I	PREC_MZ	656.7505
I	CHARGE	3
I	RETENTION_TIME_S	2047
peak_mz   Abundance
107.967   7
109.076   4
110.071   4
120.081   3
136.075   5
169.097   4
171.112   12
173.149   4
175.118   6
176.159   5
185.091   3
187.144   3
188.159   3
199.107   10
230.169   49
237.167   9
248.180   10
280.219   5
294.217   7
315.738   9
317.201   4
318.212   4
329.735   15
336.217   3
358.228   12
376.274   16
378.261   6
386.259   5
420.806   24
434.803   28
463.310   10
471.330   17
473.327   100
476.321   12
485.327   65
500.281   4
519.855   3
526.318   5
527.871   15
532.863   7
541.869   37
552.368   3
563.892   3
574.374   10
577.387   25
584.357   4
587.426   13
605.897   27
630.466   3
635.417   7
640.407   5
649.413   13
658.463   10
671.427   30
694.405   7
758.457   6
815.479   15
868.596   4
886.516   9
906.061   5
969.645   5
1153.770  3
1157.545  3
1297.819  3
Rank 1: (+229.16)-K(+229.16)APLTLAGSPTPK(+229.16)
Reliability: 99%
Runners-up: none in contention
Chemical formula: C82[13C]12H161N18[15N]3O23
Precursor error: -4.6 ppm
Share of listed intensity explained: 74%
Backbone bonds with an ion: 12 of 12
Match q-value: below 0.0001
Species: Mus musculus
Precursor neutral mass: 1967.230 Da
Residues the ladder does not order: none
Identified fragments:
- int. AP, 169.097
- int. PT-CO, 171.112
- int. SP, 185.091
- int. PT, 199.107
- whole tag, 230.169
- y2²⁺, 237.167
- b1²⁺, 294.217
- b2²⁺, 329.735
- y4²⁺, 336.217
- y1, 376.274
- b3²⁺, 378.261
- b4²⁺, 434.803
- y2, 473.327
- b5-H2O²⁺, 476.321
- b5²⁺, 485.327
- b6-H2O²⁺, 532.863
- b6²⁺, 541.869
- y3, 574.374
- b7²⁺, 577.387
- b1, 587.426
- b8²⁺, 605.897
- a2, 630.466
- b9-H2O²⁺, 640.407
- b9²⁺, 649.413
- b2, 658.463
- y4, 671.427
- y5, 758.457
- y6, 815.479
- b4, 868.596
- y7, 886.516
- b5, 969.645
- b7, 1153.770
- b9, 1297.819

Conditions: Derived from Mus musculus. Sample details: material: CD4+ T cell blasts; extract: streptavidin affinity purification; mixed: p110δ-AviTag vs control pull-down, unstimulated vs TCR-stimulated. Protein digestion was performed with trypsin. Mass spectrometer: Q Exactive Plus. Fragmentation method: HCD.